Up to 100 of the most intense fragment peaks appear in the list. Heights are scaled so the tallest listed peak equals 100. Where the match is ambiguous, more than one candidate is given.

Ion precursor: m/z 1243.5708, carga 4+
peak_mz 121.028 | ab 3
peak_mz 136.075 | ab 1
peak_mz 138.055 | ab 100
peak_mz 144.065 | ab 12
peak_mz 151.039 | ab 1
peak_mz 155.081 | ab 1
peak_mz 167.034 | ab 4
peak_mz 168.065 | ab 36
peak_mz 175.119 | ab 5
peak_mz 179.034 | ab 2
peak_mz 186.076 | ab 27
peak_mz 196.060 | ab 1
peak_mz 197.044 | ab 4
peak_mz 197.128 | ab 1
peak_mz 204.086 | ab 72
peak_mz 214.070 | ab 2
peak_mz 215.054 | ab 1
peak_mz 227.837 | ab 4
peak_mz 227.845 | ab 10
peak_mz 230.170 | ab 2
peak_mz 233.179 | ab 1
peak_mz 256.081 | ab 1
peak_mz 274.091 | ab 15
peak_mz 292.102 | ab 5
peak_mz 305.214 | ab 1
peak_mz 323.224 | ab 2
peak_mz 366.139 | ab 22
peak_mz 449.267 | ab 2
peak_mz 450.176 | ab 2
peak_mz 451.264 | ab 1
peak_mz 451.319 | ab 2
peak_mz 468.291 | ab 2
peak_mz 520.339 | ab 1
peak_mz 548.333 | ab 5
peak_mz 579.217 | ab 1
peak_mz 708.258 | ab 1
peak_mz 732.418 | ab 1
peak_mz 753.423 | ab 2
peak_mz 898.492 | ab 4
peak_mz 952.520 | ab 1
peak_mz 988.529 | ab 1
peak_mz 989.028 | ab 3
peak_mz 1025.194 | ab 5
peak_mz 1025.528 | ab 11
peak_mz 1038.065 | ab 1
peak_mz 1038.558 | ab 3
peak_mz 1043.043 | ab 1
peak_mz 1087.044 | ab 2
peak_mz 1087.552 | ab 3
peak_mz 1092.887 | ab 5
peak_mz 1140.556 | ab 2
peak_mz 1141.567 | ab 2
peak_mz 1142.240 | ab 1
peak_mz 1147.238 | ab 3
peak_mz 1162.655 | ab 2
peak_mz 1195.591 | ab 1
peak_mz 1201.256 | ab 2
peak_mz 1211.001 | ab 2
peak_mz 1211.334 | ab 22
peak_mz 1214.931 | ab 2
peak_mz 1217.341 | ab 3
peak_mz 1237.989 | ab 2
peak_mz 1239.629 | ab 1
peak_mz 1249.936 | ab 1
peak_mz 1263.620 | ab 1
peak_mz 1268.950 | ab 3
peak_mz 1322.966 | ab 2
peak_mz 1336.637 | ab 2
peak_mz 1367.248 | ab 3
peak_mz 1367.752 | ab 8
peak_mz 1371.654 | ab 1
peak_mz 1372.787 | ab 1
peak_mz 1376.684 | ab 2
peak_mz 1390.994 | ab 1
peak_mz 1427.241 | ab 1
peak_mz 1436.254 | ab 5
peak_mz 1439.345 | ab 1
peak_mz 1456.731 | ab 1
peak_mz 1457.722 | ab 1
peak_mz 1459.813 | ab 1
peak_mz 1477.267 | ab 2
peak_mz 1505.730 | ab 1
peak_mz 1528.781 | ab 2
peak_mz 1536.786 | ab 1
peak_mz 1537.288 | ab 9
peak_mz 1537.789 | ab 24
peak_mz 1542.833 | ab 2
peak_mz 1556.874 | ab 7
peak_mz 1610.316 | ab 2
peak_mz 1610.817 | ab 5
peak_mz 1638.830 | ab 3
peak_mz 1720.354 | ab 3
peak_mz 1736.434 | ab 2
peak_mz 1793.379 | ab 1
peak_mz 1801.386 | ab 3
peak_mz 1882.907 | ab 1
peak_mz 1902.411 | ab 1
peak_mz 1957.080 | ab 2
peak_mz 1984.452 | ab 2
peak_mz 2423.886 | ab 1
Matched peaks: 175.119 (y1), 450.176 (y3), 579.217 (y4), 708.258 (y5), 1140.556 (y6), 1239.629 (y7), 1376.684 (y8), 1505.730 (y9), 138.055 (HexNAc fragment), 144.065 (HexNAc fragment), 168.065 (HexNAc-2H2O), 186.076 (HexNAc-H2O), 204.086 (HexNAc), 274.091 (NeuAc-H2O), 292.102 (NeuAc), 366.139 (HexHexNAc), 1025.194 (Y1+++), 1092.887 (Y2+++), 1141.567 (Y2+Fuc+++), 1537.288 (Y1++), 1610.316 (Y1+Fuc++), 1638.830 (Y2++), 305.214 (cleaved tag), 1025.528 (Y1+++ M+1), 1537.789 (Y1++ M+1), 1610.817 (Y1+Fuc++ M+1)
Assignment: (tmtpro)-TN(HexNAc5Hex4Fuc1NeuAc1)STFVQALVEHVK(tmtpro)EEC(cam)DR - very likely
PTMs: a TMTpro tag on the N-terminus, an N-glycan of composition HexNAc5Hex4Fuc1NeuAc1 on N2, a TMTpro tag on K14 and carbamidomethylation on C17
Monoisotopic mass: 4970.2504 Da
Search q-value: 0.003
Organism: Homo sapiens
Precursor neutral mass: 4970.254 Da
Order not shown by the fragments: T1-V10, C17-D18

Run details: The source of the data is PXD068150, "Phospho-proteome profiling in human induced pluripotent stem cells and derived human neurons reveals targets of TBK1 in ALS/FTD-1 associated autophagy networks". The sample material stems from Homo sapiens. Protein cleavage by trypsin. The peptide ions were fragmented by HCD.